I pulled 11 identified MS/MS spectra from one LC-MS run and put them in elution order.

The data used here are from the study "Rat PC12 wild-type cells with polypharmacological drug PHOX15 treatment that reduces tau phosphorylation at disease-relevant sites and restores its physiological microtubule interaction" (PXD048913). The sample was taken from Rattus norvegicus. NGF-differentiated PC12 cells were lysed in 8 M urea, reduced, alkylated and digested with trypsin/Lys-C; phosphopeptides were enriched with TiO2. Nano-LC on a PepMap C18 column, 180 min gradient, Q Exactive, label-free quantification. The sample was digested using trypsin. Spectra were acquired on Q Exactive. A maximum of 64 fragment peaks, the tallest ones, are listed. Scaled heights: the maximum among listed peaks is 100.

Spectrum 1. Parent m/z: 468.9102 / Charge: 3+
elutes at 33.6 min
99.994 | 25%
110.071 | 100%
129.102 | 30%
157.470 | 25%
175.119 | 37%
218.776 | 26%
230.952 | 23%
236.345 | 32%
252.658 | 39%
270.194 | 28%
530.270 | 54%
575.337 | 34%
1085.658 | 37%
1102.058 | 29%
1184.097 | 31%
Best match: LRPHAYHNGPSR 0.90
Peak identities:
- immonium H, 110.071
- y1, 175.119
- b4^2, 252.658
- b2, 270.194
- y5, 530.270
- b5, 575.337

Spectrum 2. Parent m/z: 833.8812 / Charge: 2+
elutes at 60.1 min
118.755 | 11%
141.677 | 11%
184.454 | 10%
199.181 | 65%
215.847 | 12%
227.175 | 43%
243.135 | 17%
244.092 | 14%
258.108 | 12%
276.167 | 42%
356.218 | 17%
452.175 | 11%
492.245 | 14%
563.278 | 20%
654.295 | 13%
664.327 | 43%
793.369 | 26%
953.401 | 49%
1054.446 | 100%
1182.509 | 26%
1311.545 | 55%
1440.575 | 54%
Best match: LLEEQTC(cam)ETASETR 0.99
Peak identities:
- a2, 199.181
- b2, 227.175
- int LE, 243.135
- int EQ, 258.108
- y2, 276.167
- b3, 356.218
- y4, 492.245
- y5, 563.278
- y6, 664.327
- y7, 793.369
- y8, 953.401
- y9, 1054.446
- y10, 1182.509
- y11, 1311.545

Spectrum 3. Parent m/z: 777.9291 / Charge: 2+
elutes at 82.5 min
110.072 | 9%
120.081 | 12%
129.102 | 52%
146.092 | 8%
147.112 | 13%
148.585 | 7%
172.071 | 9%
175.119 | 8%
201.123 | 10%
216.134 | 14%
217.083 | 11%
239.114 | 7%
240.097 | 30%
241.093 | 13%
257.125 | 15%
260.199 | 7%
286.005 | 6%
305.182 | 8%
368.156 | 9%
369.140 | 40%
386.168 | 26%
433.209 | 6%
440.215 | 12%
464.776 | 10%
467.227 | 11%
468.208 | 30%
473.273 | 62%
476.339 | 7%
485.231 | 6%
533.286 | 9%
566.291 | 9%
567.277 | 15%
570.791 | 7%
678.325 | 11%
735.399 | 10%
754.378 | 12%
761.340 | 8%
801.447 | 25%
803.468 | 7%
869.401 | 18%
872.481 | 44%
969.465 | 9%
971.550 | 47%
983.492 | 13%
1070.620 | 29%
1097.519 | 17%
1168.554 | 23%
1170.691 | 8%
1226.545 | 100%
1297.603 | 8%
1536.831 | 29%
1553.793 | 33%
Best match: QQEVVVAGASLPASAK 0.99
Peak identities:
- y1-18, 129.102
- y1, 147.112
- y2-17, 201.123
- b2-18, 239.114
- b2-17, 240.097
- b2, 257.125
- y3, 305.182
- b3-18, 368.156
- b3-17, 369.140
- b3, 386.168
- b4-18, 467.227
- b4-17, 468.208
- y5, 473.273
- b4, 485.231
- b5-18, 566.291
- b5-17, 567.277
- y9, 801.447
- y10, 872.481
- y11, 971.550
- y12, 1070.620

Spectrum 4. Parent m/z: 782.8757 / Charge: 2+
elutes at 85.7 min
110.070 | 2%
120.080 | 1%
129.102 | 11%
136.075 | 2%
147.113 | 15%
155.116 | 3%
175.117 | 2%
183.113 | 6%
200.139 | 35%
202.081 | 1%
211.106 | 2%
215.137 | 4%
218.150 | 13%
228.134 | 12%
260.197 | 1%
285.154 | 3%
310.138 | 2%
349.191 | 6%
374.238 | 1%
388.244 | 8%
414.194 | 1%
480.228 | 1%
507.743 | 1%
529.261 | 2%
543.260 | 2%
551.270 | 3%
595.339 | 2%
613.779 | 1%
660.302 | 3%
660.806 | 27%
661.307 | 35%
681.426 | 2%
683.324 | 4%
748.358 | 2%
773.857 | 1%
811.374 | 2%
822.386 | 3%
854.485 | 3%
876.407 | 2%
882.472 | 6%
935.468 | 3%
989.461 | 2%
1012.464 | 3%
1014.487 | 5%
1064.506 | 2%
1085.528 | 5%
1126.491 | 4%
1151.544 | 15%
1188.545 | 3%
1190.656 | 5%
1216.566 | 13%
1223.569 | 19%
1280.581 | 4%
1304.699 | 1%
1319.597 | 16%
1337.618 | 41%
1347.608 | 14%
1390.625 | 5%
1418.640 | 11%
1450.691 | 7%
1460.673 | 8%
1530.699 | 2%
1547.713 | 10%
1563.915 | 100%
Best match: NLGESEIRDAMMAK 0.99
Peak identities:
- y1-18, 129.102
- y1, 147.113
- a2, 200.139
- b2-17, 211.106
- y2, 218.150
- b2, 228.134
- b3, 285.154
- y3, 349.191
- b4, 414.194
- y4, 480.228
- b9^2, 507.743
- b10^2, 543.260
- y5, 551.270
- y12-18^2, 660.302
- y12-17^2, 660.806
- y12-17^2 M+1, 661.307
- parent-18^2, 773.857
- y7, 822.386
- y8, 935.468
- b9, 1014.487
- y9, 1064.506
- b10, 1085.528
- y10, 1151.544
- b11, 1216.566
- y11, 1280.581
- y12-18, 1319.597
- y12, 1337.618
- b12, 1347.608
- b13, 1418.640
- y13, 1450.691

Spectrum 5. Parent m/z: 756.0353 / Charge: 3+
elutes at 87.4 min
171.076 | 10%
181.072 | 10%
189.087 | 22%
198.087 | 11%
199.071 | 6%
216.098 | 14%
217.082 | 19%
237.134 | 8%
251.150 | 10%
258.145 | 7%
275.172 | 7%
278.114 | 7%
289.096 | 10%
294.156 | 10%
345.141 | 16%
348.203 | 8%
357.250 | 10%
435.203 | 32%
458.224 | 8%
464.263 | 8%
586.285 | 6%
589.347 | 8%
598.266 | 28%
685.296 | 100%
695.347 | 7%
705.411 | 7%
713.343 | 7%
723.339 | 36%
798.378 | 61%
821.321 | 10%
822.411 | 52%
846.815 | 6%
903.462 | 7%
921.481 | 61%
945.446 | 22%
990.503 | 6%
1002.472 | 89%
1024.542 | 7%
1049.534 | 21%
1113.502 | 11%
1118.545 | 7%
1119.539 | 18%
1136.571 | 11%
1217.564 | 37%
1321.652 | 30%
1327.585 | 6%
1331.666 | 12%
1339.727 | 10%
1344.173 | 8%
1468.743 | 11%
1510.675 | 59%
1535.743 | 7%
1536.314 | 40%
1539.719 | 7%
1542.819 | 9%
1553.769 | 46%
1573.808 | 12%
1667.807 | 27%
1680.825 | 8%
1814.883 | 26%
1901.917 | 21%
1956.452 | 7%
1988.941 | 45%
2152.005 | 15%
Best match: SEQLQHVVQSQGFISYC(cam)QK 0.99
Peak identities:
- a2, 189.087
- int QS-18, 198.087
- b2-18, 199.071
- int QS, 216.098
- b2, 217.082
- int HV, 237.134
- y2-17, 258.145
- y2, 275.172
- int C(cam)Q, 289.096
- b3, 345.141
- y3, 435.203
- b4, 458.224
- int QHVV, 464.263
- b5, 586.285
- y4, 598.266
- y5, 685.296
- a6, 695.347
- b6, 723.339
- y6, 798.378
- b7, 822.411
- b8-18, 903.462
- b8, 921.481
- y7, 945.446
- y8, 1002.472
- b9, 1049.534
- y9-17, 1113.502
- b10-17, 1119.539
- b10, 1136.571
- y10, 1217.564
- b12, 1321.652
- y14, 1680.825
- b16-17, 1814.883

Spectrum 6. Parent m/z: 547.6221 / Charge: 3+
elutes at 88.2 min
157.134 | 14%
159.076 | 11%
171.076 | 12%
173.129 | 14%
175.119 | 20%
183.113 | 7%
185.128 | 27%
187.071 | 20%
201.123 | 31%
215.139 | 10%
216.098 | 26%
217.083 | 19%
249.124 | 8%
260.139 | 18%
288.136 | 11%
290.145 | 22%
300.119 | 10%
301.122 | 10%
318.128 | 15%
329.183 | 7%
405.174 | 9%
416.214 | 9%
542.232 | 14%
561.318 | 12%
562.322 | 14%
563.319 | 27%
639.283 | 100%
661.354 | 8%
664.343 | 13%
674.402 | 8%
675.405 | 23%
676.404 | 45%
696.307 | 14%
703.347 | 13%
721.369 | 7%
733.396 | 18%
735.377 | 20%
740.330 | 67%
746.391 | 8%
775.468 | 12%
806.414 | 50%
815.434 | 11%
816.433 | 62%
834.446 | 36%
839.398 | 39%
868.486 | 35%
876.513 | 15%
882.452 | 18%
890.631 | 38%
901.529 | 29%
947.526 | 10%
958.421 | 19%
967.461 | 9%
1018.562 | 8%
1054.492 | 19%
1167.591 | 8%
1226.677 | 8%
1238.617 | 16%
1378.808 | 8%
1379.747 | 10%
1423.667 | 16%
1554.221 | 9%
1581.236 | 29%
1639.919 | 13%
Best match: GEVETSGIGDSILHVK 0.90
Peak identities:
- a2, 159.076
- b2, 187.071
- y11^2, 563.319
- y8, 868.486
- y12, 1226.677
Likely co-fragmented peptide: LSLHGPGATLALSQVTPHDDR, 4+, precursor 547.04. Ions: y1 175.119, b2 201.123, y2 290.145, y3 405.174, y4 542.232, y5 639.283, b8 733.396, y6 740.330, b9 834.446, y7 839.398, b10 947.526, y8 967.461, b11 1018.562, y9 1054.492, y11 1238.617

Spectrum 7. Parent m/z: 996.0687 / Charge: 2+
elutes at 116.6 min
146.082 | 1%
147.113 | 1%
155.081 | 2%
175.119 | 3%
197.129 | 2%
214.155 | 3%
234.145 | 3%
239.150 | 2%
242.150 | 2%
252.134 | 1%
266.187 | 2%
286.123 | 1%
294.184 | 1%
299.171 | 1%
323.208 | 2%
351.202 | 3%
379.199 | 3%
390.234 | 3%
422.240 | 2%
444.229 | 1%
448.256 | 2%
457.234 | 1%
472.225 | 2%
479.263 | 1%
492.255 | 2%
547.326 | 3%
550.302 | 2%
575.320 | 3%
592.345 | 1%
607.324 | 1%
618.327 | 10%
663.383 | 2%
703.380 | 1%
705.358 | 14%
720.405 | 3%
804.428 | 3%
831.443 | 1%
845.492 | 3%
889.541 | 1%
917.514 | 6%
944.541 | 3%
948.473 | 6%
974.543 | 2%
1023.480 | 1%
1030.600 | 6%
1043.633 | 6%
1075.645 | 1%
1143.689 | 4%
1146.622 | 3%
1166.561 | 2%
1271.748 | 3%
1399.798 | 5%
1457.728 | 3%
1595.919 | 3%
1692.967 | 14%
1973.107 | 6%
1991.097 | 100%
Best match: QLGPPVQQIILVSPMGVSK 0.99
Peak identities:
- y1, 147.113
- a2, 214.155
- y2, 234.145
- b2, 242.150
- int GPP, 252.134
- int PMG, 286.123
- int PPV, 294.184
- b3, 299.171
- int GPPV, 351.202
- b4-17, 379.199
- y4, 390.234
- int PPVQ, 422.240
- int PMGVS, 472.225
- int PPVQQ, 550.302
- b6-17, 575.320
- b6, 592.345
- y6, 618.327
- int PPVQQI, 663.383
- b7-17, 703.380
- y7, 705.358
- b7, 720.405
- y8, 804.428
- b8-17, 831.443
- y9, 917.514
- y10, 1030.600
- y11, 1143.689
- y12, 1271.748
- y13, 1399.798
- y15, 1595.919
- y16, 1692.967

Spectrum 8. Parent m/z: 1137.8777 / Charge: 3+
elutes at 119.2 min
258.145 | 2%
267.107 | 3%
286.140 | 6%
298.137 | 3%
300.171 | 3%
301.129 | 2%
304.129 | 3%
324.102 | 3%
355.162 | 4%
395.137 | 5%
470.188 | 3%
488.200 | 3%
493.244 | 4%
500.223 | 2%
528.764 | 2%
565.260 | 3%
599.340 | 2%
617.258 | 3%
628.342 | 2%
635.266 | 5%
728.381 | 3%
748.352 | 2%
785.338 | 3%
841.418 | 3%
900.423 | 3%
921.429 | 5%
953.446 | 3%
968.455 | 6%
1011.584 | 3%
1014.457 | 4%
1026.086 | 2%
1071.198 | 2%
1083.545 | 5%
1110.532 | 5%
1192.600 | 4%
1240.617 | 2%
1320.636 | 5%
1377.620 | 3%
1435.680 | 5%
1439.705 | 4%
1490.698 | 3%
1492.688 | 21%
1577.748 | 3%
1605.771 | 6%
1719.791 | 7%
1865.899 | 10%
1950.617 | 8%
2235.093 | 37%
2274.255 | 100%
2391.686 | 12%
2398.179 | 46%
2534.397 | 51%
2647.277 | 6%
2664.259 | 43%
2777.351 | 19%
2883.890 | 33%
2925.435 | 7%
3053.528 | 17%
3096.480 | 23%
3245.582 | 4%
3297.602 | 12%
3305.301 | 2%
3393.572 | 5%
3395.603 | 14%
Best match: DSLGDFIEHYAQLGPSSPEQLAAGAEEGGGPRR 0.90
Peak identities:
- int SLG, 258.145
- int EH, 267.107
- int LGD, 286.140
- b3-18, 298.137
- y6^2, 300.171
- int HY, 301.129
- b4-18, 355.162
- b5-18, 470.188
- b5, 488.200
- y10^2, 493.244
- int HYAQ, 500.223
- y11^2, 528.764
- y6, 599.340
- b6-18, 617.258
- b6, 635.266
- y7, 728.381
- b7, 748.352
- y17^2, 841.418
- b17-18^2, 900.423
- y20-17^2, 953.446
- y10-17, 968.455
- b9, 1014.457
- y12-17, 1110.532
- y13, 1240.617
- b28^2, 1435.680
- b30^2, 1492.688
- y16-17, 1577.748
- y19, 1865.899
- y23, 2235.093
- y24, 2398.179
- y26-17, 2647.277
- y26, 2664.259
- y27, 2777.351
- y30, 3096.480

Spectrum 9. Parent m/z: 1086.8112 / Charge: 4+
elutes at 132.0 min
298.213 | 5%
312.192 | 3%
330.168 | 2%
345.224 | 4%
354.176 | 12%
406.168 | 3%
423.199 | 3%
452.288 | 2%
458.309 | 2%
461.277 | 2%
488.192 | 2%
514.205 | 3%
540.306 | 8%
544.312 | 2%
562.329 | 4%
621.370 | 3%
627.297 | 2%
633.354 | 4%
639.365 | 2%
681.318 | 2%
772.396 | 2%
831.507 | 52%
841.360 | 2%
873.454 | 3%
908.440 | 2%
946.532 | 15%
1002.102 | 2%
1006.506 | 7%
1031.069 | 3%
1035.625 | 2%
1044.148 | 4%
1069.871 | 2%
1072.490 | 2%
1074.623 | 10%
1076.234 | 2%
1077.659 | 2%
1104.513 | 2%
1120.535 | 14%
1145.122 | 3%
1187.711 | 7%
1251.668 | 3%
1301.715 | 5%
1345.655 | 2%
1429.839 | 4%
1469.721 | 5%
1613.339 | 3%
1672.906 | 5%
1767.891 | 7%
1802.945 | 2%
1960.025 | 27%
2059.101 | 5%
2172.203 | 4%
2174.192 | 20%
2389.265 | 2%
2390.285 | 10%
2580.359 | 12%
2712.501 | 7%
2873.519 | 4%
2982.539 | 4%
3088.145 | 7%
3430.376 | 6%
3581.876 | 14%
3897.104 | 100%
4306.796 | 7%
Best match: LALYTAC(cam)GGVNPQQC(cam)LPITLDVGTENEELLKDPLYIGLR 0.90
Peak identities:
- b3, 298.213
- int PIT, 312.192
- int TLD, 330.168
- y3, 345.224
- int PQQ, 354.176
- y4, 458.309
- b4, 461.277
- int PQQC(cam), 514.205
- b5-18, 544.312
- b5, 562.329
- y5, 621.370
- b6, 633.354
- int PITLDV, 639.365
- y7, 831.507
- y8, 946.532
- b10, 1006.506
- y9, 1074.623
- b11, 1120.535
- y10, 1187.711
- b13, 1345.655
- y12, 1429.839
- y14, 1672.906
- y32-17^2, 1767.891
- y17, 1960.025
- y18, 2059.101
- y23-18, 2580.359
- y26-17, 2982.539

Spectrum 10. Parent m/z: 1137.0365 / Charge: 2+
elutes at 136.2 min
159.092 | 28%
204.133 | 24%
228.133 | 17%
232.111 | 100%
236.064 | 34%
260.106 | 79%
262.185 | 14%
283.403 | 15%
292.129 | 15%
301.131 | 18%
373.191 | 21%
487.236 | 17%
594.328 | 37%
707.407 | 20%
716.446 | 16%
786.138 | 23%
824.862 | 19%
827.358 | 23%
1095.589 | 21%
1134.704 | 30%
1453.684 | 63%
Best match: C(cam)VLNWFGDWSTEALYQVGK 0.90
Peak identities:
- immonium W, 159.092
- y2, 204.133
- int LN, 228.133
- a2, 232.111
- b2, 260.106
- int YQ, 292.129
- int NW, 301.131
- b3, 373.191
- b4, 487.236
- y5, 594.328
- y6, 707.407
- y10, 1095.589
- y13, 1453.684

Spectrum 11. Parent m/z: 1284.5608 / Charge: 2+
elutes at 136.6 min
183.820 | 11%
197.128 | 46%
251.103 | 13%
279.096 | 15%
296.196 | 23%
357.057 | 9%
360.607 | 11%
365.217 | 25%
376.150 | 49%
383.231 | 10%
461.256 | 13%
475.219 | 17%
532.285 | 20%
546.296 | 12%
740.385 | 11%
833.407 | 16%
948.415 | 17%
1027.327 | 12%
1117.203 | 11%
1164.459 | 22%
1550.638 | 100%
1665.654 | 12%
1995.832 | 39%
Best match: DYPVVSIEDPFDQDDWDAWQK 0.90
Peak identities:
- int PV, 197.128
- a2, 251.103
- b2, 279.096
- int PVV, 296.196
- b3, 376.150
- y3, 461.256
- b4, 475.219
- y4, 532.285
- y6, 833.407
- y7, 948.415
- y12, 1550.638
- y13, 1665.654